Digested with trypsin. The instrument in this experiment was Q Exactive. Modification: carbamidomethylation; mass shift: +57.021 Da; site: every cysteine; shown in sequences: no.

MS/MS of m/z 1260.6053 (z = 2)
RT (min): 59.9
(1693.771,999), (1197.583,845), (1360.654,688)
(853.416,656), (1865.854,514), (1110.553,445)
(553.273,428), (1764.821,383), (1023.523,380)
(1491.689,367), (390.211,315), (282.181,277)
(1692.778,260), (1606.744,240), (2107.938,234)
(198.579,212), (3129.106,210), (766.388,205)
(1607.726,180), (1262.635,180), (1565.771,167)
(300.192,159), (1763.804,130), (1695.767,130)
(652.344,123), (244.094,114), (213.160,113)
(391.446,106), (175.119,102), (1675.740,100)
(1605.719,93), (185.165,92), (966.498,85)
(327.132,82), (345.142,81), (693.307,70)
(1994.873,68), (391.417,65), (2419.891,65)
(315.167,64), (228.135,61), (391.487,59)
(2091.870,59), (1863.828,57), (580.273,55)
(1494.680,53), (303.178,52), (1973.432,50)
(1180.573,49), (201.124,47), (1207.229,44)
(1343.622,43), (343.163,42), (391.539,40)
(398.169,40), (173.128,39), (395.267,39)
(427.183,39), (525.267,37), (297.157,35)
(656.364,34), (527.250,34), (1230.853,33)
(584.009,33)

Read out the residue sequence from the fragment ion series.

The 2+ precursor ion, m/z 1260.6053, has neutral mass 2519.196 Da.

The y ladder begins at 19.018 (water plus a proton) and is read from the C-terminus:
y1 175.119: +156.101 = R
y2 303.178: +128.059 = Q
y3 390.211: +87.033 = S
y4 553.273: +163.062 = Y
y5 652.344: +99.071 = V
y6 766.388: +114.044 = N
y7 853.416: +87.028 = S
y8 966.498: +113.082 = L/I
y9 1023.523: +57.025 = G
y10 1110.553: +87.030 = S
y11 1197.583: +87.030 = S
y12 1360.654: +163.071 = Y
y13 1491.689: +131.035 = M
y14 1605.719: +114.030 = N
y16 1763.804: +158.085 = perhaps A + S, or G + T (order unknown)
y? 2107.938: +344.134 = an unread stretch
Remainder from the last y ion to MH+: 412.27 = an unread stretch

b ladder (N-terminus first), start = proton (1.007):
b2 213.160: +212.153 = perhaps L/I + V (order unknown)
b3 300.192: +87.032 = S
b? 656.364: +356.172 = an unread stretch

b 300.192 plus y 2107.938 differs from the neutral mass plus two protons by 113.08 = L/I
b 656.364 plus y 2107.938 differs from the neutral mass plus two protons by 243.09 = perhaps D + Q, or E + N, or G + W (order unknown)
b 656.364 plus y 1763.804 differs from the neutral mass plus two protons by 101.04 = T

Putting the steps together: <212.153>SL<243.09>T<158.085>NMYSSGLSNVYSQR. This is not a full sequence. L stands for leucine or isoleucine, which have the same mass.

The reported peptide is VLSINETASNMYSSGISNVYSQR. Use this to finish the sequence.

Gap 212.153 -> VL (212.152)
Gap 243.09 -> NE (243.086)
Gap 158.085 -> AS (158.069)
Calculated mass 2519.196 Da; observed 2519.196 Da.

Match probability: 99%
Identified fragments: internal LS-CO (173.128), y1 (175.119), a2 (185.165), internal LS (201.124), b2 (213.160), internal IN (228.135), internal NE (244.094), b3-H2O (282.181), internal SIN-H2O (297.157), b3 (300.192), y2 (303.178), internal SIN (315.167), internal NET-H2O (327.132), internal NET (345.142), y3 (390.211), b4-H2O (395.267), y4 (553.273), y5 (652.344), b6 (656.364), y6 (766.388), y7 (853.416), y8 (966.498), y9 (1023.523), y10 (1110.553), y11-NH3 (1180.573), y11 (1197.583), y12-NH3 (1343.622), y12 (1360.654), y13 (1491.689), y14 (1605.719), y15-NH3 (1675.740), y15 (1692.778), y16 (1763.804), y19 (2107.938)